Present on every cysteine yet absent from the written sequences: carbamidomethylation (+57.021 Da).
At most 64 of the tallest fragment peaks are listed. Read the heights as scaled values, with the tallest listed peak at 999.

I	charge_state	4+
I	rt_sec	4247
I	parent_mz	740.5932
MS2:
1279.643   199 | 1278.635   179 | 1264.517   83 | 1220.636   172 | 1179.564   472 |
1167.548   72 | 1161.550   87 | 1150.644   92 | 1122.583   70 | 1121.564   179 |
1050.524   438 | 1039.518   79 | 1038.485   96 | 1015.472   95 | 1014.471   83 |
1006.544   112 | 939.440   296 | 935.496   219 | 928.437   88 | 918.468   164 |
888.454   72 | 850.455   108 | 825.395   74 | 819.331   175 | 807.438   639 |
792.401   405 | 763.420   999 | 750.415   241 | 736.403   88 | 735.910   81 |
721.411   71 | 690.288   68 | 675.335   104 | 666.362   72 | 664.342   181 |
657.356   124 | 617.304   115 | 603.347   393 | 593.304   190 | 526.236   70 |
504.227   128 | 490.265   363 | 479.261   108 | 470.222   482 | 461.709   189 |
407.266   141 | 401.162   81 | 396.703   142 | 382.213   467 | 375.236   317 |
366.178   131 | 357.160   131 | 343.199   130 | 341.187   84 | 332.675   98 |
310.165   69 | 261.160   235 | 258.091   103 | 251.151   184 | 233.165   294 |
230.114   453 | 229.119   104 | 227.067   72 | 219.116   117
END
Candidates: {"TQLGDCSGIGDPTHYGYSTGQ[+0.9840]PCVFIK": "good, 85%"}
PTMs: deamidation on Q21; Chemical formula: C128H191N33O44S2; Backbone bonds with an ion: 9 of 26; Measured neutral mass: 2958.344 Da
Peak assignments:
| m/z | ion |
|---|---|
| 407.266 | y(3)+ +FIK |
| 666.362 | y(5)+ +CV |
| 763.420 | y(6)+ +P |
| 382.213 | y(6)++ |
| 1050.524 | y(9)+ +TGQ[+0.9840] |
| 928.437 | y(16)++ |
| 1014.471 | y(18)++ +GD |
| 230.114 | b(2)+ +TQ |
| 343.199 | b(3)+ +L |
| 819.331 | b(8)+ |
| 357.160 | internal PCV |
| 504.227 | internal PCVF |

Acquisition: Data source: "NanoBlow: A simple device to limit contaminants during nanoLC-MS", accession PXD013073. The biological material was derived from Mus musculus. Sample details: material: brain tryptic digest; dose: 100 ng peptide injected. Digestion of the proteins employed trypsin. Spectra were acquired by HCD fragmentation; the instrument was Q Exactive.